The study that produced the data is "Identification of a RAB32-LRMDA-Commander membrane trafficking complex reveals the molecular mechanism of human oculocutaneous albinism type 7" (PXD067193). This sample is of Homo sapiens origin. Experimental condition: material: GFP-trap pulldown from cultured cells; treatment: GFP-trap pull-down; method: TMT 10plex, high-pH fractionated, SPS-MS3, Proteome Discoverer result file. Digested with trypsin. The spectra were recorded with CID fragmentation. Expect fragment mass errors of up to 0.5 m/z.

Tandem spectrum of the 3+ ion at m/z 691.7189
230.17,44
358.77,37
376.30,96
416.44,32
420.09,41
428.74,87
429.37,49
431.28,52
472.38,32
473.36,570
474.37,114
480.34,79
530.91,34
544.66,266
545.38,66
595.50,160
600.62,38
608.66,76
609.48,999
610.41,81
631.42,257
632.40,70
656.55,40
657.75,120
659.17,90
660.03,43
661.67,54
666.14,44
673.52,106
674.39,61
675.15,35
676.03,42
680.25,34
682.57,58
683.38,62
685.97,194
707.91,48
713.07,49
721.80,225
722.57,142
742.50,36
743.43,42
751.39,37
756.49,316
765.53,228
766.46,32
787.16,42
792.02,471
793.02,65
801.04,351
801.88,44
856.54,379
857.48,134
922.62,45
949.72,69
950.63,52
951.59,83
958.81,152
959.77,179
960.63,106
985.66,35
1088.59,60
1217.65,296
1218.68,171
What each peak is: 358.77 (b2++); 376.30 (y1); 428.74 (y6++); 473.36 (y2); 474.37 (y2 isotope); 480.34 (b4++); 609.48 (b6++); 631.42 (y4); 632.40 (y4 isotope); 657.75 (b7++); 685.97 (parent-H2O+++); 721.80 (b8++); 742.50 (y5-NH3); 756.49 (b9-H2O++); 765.53 (b9++); 792.02 (b10-H2O++); 801.04 (b10++); 856.54 (y6); 857.48 (y6 isotope); 985.66 (y7); 1088.59 (b5); 1217.65 (b6); 1218.68 (b6 isotope)
Potential peptides:
1. (+229.16)-K(+229.16)ENEEEPQSAPK(+229.16), probability 99%
Mods: a TMT 6/10/11-plex tag on the N-terminus, a TMT 6/10/11-plex tag on K1 and a TMT 6/10/11-plex tag on K12
Elemental formula: C81[13C]12H152N19[15N]3O30
Calculated mass: 2072.1358 Da
Explained intensity: 65%
Neutral mass: 2072.135 Da